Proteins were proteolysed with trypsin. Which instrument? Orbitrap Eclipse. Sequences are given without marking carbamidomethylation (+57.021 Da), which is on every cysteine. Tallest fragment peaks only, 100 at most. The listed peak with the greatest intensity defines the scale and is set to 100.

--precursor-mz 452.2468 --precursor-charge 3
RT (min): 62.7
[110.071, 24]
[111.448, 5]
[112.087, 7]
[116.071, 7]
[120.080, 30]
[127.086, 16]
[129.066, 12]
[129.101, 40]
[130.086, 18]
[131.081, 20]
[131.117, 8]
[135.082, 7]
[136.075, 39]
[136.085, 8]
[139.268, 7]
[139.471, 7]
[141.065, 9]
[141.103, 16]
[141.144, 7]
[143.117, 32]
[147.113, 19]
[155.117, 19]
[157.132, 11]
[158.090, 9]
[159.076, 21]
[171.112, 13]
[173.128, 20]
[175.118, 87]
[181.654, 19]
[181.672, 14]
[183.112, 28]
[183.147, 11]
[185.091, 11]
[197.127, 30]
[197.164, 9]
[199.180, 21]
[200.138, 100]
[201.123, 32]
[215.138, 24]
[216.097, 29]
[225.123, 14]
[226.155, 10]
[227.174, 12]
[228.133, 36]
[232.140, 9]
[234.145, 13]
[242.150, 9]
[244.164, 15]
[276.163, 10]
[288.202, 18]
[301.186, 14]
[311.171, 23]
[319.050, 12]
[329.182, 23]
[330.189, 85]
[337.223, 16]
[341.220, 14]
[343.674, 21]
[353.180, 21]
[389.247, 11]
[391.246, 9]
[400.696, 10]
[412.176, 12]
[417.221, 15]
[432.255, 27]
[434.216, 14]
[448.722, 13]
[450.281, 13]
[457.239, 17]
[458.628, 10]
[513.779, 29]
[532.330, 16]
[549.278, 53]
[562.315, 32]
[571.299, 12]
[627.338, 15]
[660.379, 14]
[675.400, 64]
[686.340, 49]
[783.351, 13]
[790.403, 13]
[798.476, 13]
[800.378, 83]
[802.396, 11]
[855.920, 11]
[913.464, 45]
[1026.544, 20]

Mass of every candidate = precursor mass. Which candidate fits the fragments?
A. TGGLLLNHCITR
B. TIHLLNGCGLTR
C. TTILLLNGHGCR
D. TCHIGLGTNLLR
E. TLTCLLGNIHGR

A; TGGLLLNHCITR. Number of matched b and y ions: 16 for A, 5 for B, 2 for C, 3 for D and 4 for E.

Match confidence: high
Assignments:
imm(H): 110.071
imm(R-NH3): 112.087
a2: 131.081
b2-H2O: 141.065
y1-NH3: 158.090
b2: 159.076
y1: 175.118
b3: 216.097
int GGL: 228.133
y2: 276.163
a4: 301.186
b4-H2O: 311.171
b4: 329.182
int LLN: 341.220
y5 2+: 343.674
y3: 389.247
y6 2+: 400.696
y7-NH3 2+: 448.722
y7 2+: 457.239
y8 2+: 513.779
y4: 549.278
y11 2+: 627.338
y5: 686.340
y6-NH3: 783.351
y6: 800.378
y7: 913.464
y8: 1026.544